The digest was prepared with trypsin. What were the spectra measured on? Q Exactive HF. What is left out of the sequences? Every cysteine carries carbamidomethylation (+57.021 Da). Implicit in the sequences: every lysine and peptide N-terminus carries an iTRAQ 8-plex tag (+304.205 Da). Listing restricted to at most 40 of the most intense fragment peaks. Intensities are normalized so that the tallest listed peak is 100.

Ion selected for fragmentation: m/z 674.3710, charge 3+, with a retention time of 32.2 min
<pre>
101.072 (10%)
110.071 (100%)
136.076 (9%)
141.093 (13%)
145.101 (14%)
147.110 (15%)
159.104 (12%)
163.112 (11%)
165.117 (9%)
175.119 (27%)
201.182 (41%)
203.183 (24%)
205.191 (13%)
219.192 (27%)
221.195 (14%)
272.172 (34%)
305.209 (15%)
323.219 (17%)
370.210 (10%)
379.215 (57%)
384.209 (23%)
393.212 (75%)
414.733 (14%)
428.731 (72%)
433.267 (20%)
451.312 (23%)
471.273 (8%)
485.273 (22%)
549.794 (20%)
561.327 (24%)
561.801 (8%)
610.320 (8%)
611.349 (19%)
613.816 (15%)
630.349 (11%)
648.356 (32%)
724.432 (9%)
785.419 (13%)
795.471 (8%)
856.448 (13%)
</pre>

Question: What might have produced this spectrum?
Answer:
#1 QQSHALEQALCK: 0.99

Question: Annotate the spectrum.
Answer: imm(Q) = 101.072, imm(H) = 110.071, cleaved tag = 305.209, b4-H2O^2 = 384.209, b4^2 = 393.212, b5^2 = 428.731, b1 = 433.267, y1 = 451.312, b6^2 = 485.273, b7^2 = 549.794, b2 = 561.327, y2 = 611.349, b8^2 = 613.816, b3-H2O = 630.349, b3 = 648.356, y3 = 724.432, b4 = 785.419, y4 = 795.471, b5 = 856.448

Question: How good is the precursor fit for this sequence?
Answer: m/z (calc) = 674.3734; error = -3.6 ppm.

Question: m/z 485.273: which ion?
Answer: Ion b6^2 is the peak at m/z 485.273: the first 6 residues (QQSHAL), charge 2+.

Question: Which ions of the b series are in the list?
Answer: b1, b2, b3, b4, b5, b6, b7 and b8.

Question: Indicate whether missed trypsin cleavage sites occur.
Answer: Count: 0.